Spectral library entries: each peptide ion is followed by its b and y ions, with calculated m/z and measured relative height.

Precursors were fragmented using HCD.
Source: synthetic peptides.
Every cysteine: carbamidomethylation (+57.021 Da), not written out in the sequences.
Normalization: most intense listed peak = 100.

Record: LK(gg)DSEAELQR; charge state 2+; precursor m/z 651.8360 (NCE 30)
picco 1189.581: 5 y_9,
picco 1000.495: 2 b_8,
picco 947.443: 100 y_8,
picco 887.411: 3 b_7,
picco 745.384: 9 y_6,
picco 687.331: 3 b_5,
picco 616.341: 18 y_5,
picco 558.288: 5 b_4,
picco 545.304: 7 y_4,
picco 471.256: 11 b_3,
picco 416.262: 10 y_3,
picco 356.229: 11 b_2,
picco 303.178: 7 y_2,
picco 175.119: 25 y_1

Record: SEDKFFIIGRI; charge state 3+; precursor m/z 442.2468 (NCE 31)
picco 867.425: 4 b_7,
picco 865.529: 12 y_7,
picco 754.341: 28 b_6,
picco 718.461: 13 y_6,
picco 619.351: 1 y_10 2+,
picco 607.272: 19 b_5,
picco 571.393: 27 y_5,
picco 554.829: 2 y_9 2+,
picco 460.204: 6 b_4,
picco 458.309: 100 y_4,
picco 377.674: 2 b_6 2+,
picco 345.224: 71 y_3,
picco 332.109: 3 b_3,
picco 229.658: 3 y_4 2+,
picco 217.082: 9 b_2,
picco 132.102: 8 y_1

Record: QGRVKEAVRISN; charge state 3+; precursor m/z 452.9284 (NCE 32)
picco 788.426: 48 y_7,
picco 659.383: 97 y_6,
picco 614.860: 51 y_11 2+,
picco 588.346: 57 y_5,
picco 569.352: 22 b_5,
picco 489.278: 30 y_4,
picco 441.257: 100 b_4,
picco 349.701: 14 b_6 2+,
picco 220.093: 11 y_2,
picco 133.061: 24 y_1

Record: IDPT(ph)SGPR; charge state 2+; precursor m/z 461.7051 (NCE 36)
picco 694.292: 13 y_6,
picco 416.225: 91 y_4,
picco 347.650: 90 y_6 2+,
picco 329.193: 37 y_3,
picco 272.172: 100 y_2,
picco 229.118: 37 b_2,
picco 175.119: 32 y_1

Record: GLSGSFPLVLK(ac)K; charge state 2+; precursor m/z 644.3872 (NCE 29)
picco 1117.662: 29 y_10,
picco 1030.630: 17 y_9,
picco 973.608: 12 y_8,
picco 971.556: 2 b_10,
picco 886.576: 23 y_7,
picco 739.508: 100 y_6,
picco 642.455: 5 y_5,
picco 559.334: 3 y_10 2+,
picco 549.267: 4 b_6,
picco 529.371: 9 y_4,
picco 443.792: 5 y_7 2+,
picco 430.302: 21 y_3,
picco 402.198: 4 b_5,
picco 370.257: 13 y_6 2+,
picco 317.218: 15 y_2,
picco 315.166: 2 b_4,
picco 258.145: 8 b_3,
picco 171.113: 20 b_2,
picco 147.113: 7 y_1

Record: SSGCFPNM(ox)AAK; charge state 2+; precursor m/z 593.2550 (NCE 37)
picco 1011.439: 8 y_9,
picco 954.417: 2 y_8,
picco 794.387: 32 y_7,
picco 647.318: 100 y_6,
picco 550.265: 13 y_5,
picco 436.222: 9 y_4,
picco 397.697: 4 y_7 2+,
picco 392.123: 8 b_4,
picco 324.163: 5 y_6 2+,
picco 289.187: 11 y_3,
picco 232.093: 1 b_3,
picco 218.150: 8 y_2,
picco 175.071: 23 b_2,
picco 147.113: 10 y_1

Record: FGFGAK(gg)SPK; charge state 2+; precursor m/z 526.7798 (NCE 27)
picco 905.484: 62 y_8,
picco 848.462: 42 y_7,
picco 809.394: 7 b_7,
picco 722.362: 7 b_6,
picco 701.394: 100 y_6,
picco 644.373: 28 y_5,
picco 573.336: 27 y_4,
picco 480.224: 3 b_5,
picco 453.246: 20 y_8 2+,
picco 424.735: 73 y_7 2+,
picco 409.187: 4 b_4,
picco 352.166: 10 b_3,
picco 351.201: 3 y_6 2+,
picco 331.198: 20 y_3,
picco 244.166: 14 y_2,
picco 205.097: 38 b_2,
picco 147.113: 6 y_1

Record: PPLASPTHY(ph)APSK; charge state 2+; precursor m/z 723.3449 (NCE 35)
picco 1251.577: 13 y_11,
picco 1138.493: 34 y_10,
picco 1115.492: 26 b_10,
picco 1067.456: 32 y_9,
picco 1044.455: 10 b_9,
picco 980.424: 45 y_8,
picco 801.425: 13 b_8,
picco 782.323: 12 y_6,
picco 674.818: 43 y_12 2+,
picco 664.366: 10 b_7,
picco 645.264: 13 y_5,
picco 626.292: 11 y_11 2+,
picco 606.776: 8 b_11 2+,
picco 558.250: 45 b_10 2+,
picco 522.731: 78 b_9 2+,
picco 466.266: 14 b_5,
picco 402.235: 10 y_4,
picco 401.216: 29 b_8 2+,
picco 379.234: 30 b_4,
picco 331.198: 100 y_3,
picco 308.197: 12 b_3,
picco 234.145: 26 y_2,
picco 195.113: 11 b_2,
picco 147.113: 36 y_1

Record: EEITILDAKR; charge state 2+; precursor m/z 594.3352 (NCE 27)
picco 929.578: 30 y_8,
picco 816.494: 93 y_7,
picco 715.446: 49 y_6,
picco 602.362: 100 y_5,
picco 586.308: 6 b_5,
picco 529.814: 9 y_9 2+,
picco 489.278: 39 y_4,
picco 473.224: 13 b_4,
picco 465.293: 45 y_8 2+,
picco 408.751: 24 y_7 2+,
picco 374.251: 18 y_3,
picco 372.177: 15 b_3,
picco 358.227: 6 y_6 2+,
picco 303.214: 3 y_2,
picco 259.092: 69 b_2,
picco 175.119: 12 y_1

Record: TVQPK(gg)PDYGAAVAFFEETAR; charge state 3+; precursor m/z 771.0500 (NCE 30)
picco 1643.770: 11 y_15,
picco 1268.627: 4 y_12,
picco 1242.611: 5 b_11,
picco 1211.605: 2 y_11,
picco 1171.574: 2 b_10,
picco 1140.568: 13 y_10,
picco 1069.531: 24 y_9,
picco 1043.516: 5 b_8,
picco 991.984: 37 y_17 2+,
picco 970.463: 100 y_8,
picco 943.458: 4 y_16 2+,
picco 899.426: 81 y_7,
picco 822.389: 4 y_15 2+,
picco 752.357: 60 y_6,
picco 716.349: 2 y_13 2+,
picco 706.862: 2 b_13 2+,
picco 668.373: 4 b_5,
picco 621.809: 9 b_11 2+,
picco 605.289: 32 y_5,
picco 586.291: 4 b_10 2+,
picco 522.261: 6 b_8 2+,
picco 476.246: 15 y_4,
picco 450.217: 2 y_7 2+,
picco 376.682: 4 y_6 2+,
picco 347.204: 8 y_3,
picco 329.182: 37 b_3,
picco 246.156: 5 y_2,
picco 201.123: 38 b_2,
picco 175.119: 7 y_1

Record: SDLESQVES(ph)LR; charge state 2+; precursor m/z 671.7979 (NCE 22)
picco 1027.446: 26 y_8,
picco 898.403: 100 y_7,
picco 888.395: 8 b_8,
picco 811.371: 11 y_6,
picco 759.352: 22 b_7,
picco 683.312: 39 y_5,
picco 660.284: 14 b_6,
picco 628.282: 7 y_10 2+,
picco 584.244: 28 y_4,
picco 570.768: 41 y_9 2+,
picco 532.225: 11 b_5,
picco 455.201: 30 y_3,
picco 445.193: 47 b_4,
picco 316.150: 32 b_3,
picco 288.203: 7 y_2,
picco 203.066: 7 b_2,
picco 175.119: 17 y_1

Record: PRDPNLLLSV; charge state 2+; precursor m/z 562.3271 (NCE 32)
picco 1006.568: 3 b_9,
picco 919.536: 40 b_8,
picco 806.452: 100 b_7,
picco 693.368: 84 b_6,
picco 580.284: 25 b_5,
picco 503.788: 4 b_9 2+,
picco 460.272: 3 b_8 2+,
picco 403.730: 16 b_7 2+,
picco 369.188: 6 b_3,
picco 347.188: 36 b_6 2+,
picco 318.202: 5 y_3,
picco 290.646: 8 b_5 2+,
picco 254.161: 4 b_2,
picco 205.118: 52 y_2,
picco 118.086: 9 y_1

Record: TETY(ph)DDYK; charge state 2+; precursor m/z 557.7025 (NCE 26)
picco 1013.350: 3 y_7,
picco 884.307: 100 y_6,
picco 805.229: 5 b_6,
picco 783.260: 14 y_5,
picco 540.230: 4 y_4,
picco 507.179: 2 y_7 2+,
picco 442.657: 7 y_6 2+,
picco 425.203: 4 y_3,
picco 332.145: 3 b_3,
picco 310.176: 32 y_2,
picco 231.098: 40 b_2,
picco 147.113: 5 y_1

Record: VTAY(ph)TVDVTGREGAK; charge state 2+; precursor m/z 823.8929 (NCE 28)
picco 1500.673: 11 b_14,
picco 1446.662: 11 y_13,
picco 1375.625: 13 y_12,
picco 1372.614: 10 b_12,
picco 1132.596: 62 y_11,
picco 1031.548: 31 y_10,
picco 932.480: 99 y_9,
picco 830.333: 53 b_7,
picco 817.453: 98 y_8,
picco 774.359: 83 y_14 2+,
picco 723.835: 86 y_13 2+,
picco 718.384: 100 y_7,
picco 715.306: 12 b_6,
picco 688.316: 39 y_12 2+,
picco 617.337: 45 y_6,
picco 616.238: 12 b_5,
picco 566.801: 8 y_11 2+,
picco 515.190: 43 b_4,
picco 275.171: 27 y_3,
picco 201.123: 14 b_2,
picco 147.113: 6 y_1